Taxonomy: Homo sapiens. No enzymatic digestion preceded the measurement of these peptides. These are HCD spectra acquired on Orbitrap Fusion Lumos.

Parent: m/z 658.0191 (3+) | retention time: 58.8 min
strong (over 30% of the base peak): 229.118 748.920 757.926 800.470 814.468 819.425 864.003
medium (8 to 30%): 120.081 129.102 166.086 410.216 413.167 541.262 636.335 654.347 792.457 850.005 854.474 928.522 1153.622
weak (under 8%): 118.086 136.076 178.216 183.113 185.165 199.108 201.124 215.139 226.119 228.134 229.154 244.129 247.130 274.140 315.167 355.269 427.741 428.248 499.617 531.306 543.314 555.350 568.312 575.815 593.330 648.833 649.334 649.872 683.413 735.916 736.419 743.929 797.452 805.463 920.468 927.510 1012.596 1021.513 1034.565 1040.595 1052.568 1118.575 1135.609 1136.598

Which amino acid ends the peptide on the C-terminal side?
Residue: phenylalanine (F).

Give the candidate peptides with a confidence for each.
KIIAEGANGPTTPEADKIF
Confidence in the match: 0.99
Could also be: n/a

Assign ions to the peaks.
* 166.086 = y(1)+
* 593.330 = y(5)+
* 819.425 = y(7)+
* 410.216 = y(7)++
* 920.468 = y(8)+
* 1021.513 = y(9)+
* 1118.575 = y(10)+
* 355.269 = b(3)+
* 555.350 = b(5)+
* 683.413 = b(7)+
* 797.452 = b(8)+
* 854.474 = b(9)+
* 427.741 = b(9)++
* 1052.568 = b(11)+
* 1153.622 = b(12)+
* 1034.565 = b(11)-H2O+
* 1135.609 = b(12)-H2O+
* 1136.598 = b(12)-NH3+
* 568.312 = b(12)-H2O++
* 315.167 = int. ADK
* 413.167 = int. PEAD
* 428.248 = int. ADKI
* 541.262 = int. PEADK
* 654.347 = int. PEADKI
* 120.081 = immonium F

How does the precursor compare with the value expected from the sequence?
That is an error of +2.1 ppm, since the calculated m/z is 658.0177.

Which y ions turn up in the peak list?
y1, y5, y7, y8, y9 and y10.

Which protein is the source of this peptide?
Glutamate dehydrogenase 2, mitochondrial (GLUD2, P49448), residues 399 to 417; it is shared, with other genes numbering 1.

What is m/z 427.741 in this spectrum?
The signal at m/z 427.741 is annotated b(9)++: the first 9 residues (KIIAEGANG), charge 2+.